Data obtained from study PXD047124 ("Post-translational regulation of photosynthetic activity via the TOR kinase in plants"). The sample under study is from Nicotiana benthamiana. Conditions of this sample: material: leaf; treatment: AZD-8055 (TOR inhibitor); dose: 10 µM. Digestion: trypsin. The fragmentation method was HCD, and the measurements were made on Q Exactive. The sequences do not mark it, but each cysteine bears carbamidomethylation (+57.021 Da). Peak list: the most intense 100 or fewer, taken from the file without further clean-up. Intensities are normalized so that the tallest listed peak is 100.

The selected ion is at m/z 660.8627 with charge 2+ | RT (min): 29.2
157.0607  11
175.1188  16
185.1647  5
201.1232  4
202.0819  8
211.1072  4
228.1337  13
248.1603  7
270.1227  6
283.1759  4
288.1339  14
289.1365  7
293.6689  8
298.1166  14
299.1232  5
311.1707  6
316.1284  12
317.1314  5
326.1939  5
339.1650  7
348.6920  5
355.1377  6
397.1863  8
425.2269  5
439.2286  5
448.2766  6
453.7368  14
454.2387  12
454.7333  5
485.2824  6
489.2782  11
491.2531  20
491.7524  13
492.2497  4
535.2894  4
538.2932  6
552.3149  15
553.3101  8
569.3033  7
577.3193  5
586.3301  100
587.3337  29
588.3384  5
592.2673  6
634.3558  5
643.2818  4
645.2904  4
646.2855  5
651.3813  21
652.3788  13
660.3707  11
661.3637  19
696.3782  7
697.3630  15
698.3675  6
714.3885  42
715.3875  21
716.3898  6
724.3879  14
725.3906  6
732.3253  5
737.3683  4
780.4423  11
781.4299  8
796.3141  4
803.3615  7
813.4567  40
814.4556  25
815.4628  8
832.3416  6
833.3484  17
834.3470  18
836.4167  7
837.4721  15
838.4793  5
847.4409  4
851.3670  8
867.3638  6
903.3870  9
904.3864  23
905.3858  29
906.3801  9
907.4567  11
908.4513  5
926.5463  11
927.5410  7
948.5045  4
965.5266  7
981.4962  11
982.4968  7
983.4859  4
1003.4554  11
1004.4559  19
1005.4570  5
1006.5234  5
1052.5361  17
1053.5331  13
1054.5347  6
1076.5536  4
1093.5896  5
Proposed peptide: LNQQLFESITK
Reliability: probable, 90%
Modifications: none | Calculated monoisotopic mass: 1319.7085 Da | Explained intensity: 10% | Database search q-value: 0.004
Fragment ions: 211.1072 [b2-NH3+] | 228.1337 [b2+] | 248.1603 [y2+] | 339.1650 [b3-NH3+] | 448.2766 [y4+] | 538.2932 [y9-H2O++] | 577.3193 [y5+] | 724.3879 [y6+] | 725.3906 [y6+ isotope] | 837.4721 [y7+] | 838.4793 [y7+ isotope] | 948.5045 [y8-NH3+] | 965.5266 [y8+] | 1076.5536 [y9-NH3+] | 1093.5896 [y9+]